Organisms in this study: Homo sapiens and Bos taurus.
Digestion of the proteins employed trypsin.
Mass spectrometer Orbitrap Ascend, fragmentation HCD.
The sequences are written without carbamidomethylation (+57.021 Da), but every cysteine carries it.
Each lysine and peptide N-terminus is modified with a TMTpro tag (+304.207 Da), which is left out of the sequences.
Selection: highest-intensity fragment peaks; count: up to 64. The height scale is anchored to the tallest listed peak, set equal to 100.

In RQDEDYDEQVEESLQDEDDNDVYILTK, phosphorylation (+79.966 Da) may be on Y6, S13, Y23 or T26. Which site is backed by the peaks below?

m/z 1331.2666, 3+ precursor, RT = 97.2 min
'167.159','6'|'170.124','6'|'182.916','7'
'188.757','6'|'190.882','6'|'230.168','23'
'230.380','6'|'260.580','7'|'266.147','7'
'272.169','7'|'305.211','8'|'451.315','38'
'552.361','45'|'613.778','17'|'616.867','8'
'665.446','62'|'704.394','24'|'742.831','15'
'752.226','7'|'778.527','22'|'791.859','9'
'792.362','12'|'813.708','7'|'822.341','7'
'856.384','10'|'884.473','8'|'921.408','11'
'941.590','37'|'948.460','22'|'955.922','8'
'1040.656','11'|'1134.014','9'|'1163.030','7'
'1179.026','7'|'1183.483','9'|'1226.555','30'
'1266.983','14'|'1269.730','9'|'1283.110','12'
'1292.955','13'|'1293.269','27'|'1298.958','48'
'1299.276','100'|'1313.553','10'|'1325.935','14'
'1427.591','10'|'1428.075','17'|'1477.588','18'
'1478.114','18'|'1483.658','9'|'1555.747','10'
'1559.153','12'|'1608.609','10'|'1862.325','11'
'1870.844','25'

Assigned site S13: RQDEDYDEQVEES[+79.9663]LQDEDDNDVYILTK. The site that agrees with b7++ at 613.778, b11++ at 856.384 and b7 at 1226.555 is S13 and not Y6. The observation of y5 at 941.590, y6 at 1040.656 and y8 at 1269.730 is consistent with S13 and inconsistent with Y23. Modification at S13 explains y2 at 552.361, y3 at 665.446 and y5 at 941.590; modification at T26 does not.

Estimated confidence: 0.99
Fragment assignments:
mz,ion
665.45,y3
552.36,y2
451.32,y1
941.59,y5
1226.56,b7
704.39,b3
948.46,b5
778.53,y4
613.78,b7++
792.36,b10++ 13C
1040.66,y6
856.38,b11++
1269.73,y8
791.86,b10++
1483.66,b9
305.21,tag ion